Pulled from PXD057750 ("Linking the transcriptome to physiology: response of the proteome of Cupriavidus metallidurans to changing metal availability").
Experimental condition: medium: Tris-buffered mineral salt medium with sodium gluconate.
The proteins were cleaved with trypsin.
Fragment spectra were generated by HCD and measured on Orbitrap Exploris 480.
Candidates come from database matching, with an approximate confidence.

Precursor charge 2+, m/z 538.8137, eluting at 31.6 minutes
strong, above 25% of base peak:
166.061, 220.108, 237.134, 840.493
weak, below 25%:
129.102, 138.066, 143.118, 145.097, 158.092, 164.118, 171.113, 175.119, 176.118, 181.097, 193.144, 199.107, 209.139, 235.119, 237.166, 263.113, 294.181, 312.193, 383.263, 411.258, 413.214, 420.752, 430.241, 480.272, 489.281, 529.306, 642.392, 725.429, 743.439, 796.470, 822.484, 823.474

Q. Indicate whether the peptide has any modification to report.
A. None.

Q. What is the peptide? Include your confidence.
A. VHPTLVPASR
ID confidence: 0.99

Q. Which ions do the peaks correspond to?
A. 175.12: y1, 430.24: y4, 529.31: y5, 642.39: y6, 743.44: y7, 840.49: y8, 420.75: y8(2+), 489.28: y9(2+), 237.13: b2, 158.09: y1-NH3, 413.21: y4-NH3, 725.43: y7-H2O, 822.48: y8-H2O, 823.47: y8-NH3, 480.27: y9-H2O(2+), 209.14: a2, 171.11: int PT-CO, 181.10: int PT-H2O, 199.11: int PT, 235.12: int HP, 294.18: int PTL-H2O, 312.19: int PTL, 411.26: int PTLV

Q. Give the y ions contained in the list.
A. y1, y4, y5, y6, y7, y8 and y9.

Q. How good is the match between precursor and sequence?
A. Theory gives m/z 538.8142; the error is then -0.9 ppm.

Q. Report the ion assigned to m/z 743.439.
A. The ion at m/z 743.439 is y7, corresponding to the last 7 residues (TLVPASR), charge 1+.